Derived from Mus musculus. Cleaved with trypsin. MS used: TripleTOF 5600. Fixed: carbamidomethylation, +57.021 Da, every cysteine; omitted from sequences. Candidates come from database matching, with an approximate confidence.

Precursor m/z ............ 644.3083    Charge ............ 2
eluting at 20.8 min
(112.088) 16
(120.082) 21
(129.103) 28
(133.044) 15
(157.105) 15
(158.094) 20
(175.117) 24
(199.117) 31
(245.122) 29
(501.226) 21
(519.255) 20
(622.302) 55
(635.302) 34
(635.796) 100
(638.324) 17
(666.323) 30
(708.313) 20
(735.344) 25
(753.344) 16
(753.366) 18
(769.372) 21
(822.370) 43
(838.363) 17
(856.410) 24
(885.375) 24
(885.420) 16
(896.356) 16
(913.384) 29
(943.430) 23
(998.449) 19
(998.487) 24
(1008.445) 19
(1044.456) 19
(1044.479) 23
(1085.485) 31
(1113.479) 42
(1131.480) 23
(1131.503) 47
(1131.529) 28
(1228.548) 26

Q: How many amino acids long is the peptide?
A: Its length is 11 residues.

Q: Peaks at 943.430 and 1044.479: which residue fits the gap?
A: A gap of 101.049 fits threonine (T), residue mass 101.048.

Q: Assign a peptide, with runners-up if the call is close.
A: RSTSSFSCLSR, 99%

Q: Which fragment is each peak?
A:
  175.117 y1
  622.302 y5
  769.372 y6
  856.410 y7
  943.430 y8
  1044.479 y9
  1131.503 y10
  519.255 b5
  666.323 b6
  753.344 b7
  913.384 b8
  1113.479 b10
  158.094 y1-NH3
  245.122 y2-NH3
  735.344 b7-H2O
  896.356 b8-NH3
  1008.445 b9-H2O
  638.324 a6
  635.302 parent-H2O++
  635.796 parent-NH3++
  112.088 imm R-NH3
  120.082 imm F
  133.044 imm C(cam)